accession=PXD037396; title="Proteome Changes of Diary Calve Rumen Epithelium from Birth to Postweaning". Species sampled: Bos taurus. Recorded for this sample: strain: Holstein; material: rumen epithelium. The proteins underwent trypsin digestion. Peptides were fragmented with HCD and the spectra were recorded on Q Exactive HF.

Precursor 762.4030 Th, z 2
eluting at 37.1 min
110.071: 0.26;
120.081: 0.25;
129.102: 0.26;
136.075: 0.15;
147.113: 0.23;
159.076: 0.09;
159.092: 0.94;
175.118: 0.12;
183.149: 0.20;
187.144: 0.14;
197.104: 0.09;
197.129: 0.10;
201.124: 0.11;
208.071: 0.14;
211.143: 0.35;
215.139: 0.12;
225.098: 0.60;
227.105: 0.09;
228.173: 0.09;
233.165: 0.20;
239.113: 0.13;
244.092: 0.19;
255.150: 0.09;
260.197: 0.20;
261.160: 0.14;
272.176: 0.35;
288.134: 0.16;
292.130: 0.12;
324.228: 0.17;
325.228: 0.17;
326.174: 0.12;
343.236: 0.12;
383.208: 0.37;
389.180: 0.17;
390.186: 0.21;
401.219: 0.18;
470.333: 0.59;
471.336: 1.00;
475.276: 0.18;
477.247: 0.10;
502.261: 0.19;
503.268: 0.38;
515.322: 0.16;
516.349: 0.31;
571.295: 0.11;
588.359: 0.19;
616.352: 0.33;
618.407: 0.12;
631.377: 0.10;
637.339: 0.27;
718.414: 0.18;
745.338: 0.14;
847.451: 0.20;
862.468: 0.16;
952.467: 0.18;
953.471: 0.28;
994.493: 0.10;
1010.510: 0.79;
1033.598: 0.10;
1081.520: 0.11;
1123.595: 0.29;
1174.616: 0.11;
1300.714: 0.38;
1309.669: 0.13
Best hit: ITWIYESN(+0.98)GALKK, 0.98
Modifications: deamidation on N8
Elemental formula: C71H110N16O21
Error: -7.7 ppm
Intensity explained: 32%
Bonds covered: 8 of 12
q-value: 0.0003
Protein match: Protein-glutamine gamma-glutamyltransferase E (TGM3, A6QP57)
Interpreted peaks: 129.102 = y1-H2O; 136.075 = Imm-Y; 147.113 = y1; 159.092 = Imm-W; 187.144 = a2; 197.129 = b2-H2O; 215.139 = b2; 244.092 = int N(+0.98)GA; 383.208 = b3-H2O; 401.219 = b3; 516.349 = y5; 631.377 = y6; 718.414 = y7; 847.451 = y8; 1010.510 = y9; 1123.595 = y10; 1309.669 = y11